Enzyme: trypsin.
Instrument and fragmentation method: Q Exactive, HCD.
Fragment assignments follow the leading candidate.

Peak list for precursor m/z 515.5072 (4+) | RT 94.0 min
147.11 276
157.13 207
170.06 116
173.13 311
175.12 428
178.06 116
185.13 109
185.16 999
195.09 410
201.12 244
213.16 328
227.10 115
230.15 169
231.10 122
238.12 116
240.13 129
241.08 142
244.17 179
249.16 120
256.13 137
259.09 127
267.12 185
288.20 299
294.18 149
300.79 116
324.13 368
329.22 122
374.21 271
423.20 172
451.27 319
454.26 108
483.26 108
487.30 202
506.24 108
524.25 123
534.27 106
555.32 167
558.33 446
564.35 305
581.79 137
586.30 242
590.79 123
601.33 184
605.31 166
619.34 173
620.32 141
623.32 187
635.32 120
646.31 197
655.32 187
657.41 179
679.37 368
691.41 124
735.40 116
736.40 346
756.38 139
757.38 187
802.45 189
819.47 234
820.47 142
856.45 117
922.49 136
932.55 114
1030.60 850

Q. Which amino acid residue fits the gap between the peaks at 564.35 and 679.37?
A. Subtraction gives 115.02, which matches the residue mass of aspartate (D) (115.03).

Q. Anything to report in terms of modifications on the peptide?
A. No, nothing to report.

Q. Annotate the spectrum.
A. 175.12 (y1); 230.15 (a2); 240.13 (b2-18); 288.20 (y2); 451.27 (y3); 454.26 (b4-18); 564.35 (y4); 581.79 (y9-18^2); 590.79 (y9^2); 601.33 (b5-18); 619.34 (b5); 646.31 (y10-18^2); 655.32 (y10^2); 679.37 (y5); 922.49 (y7)

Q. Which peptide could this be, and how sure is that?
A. {"EKLTFMEEEDKDLYIR": "99%"}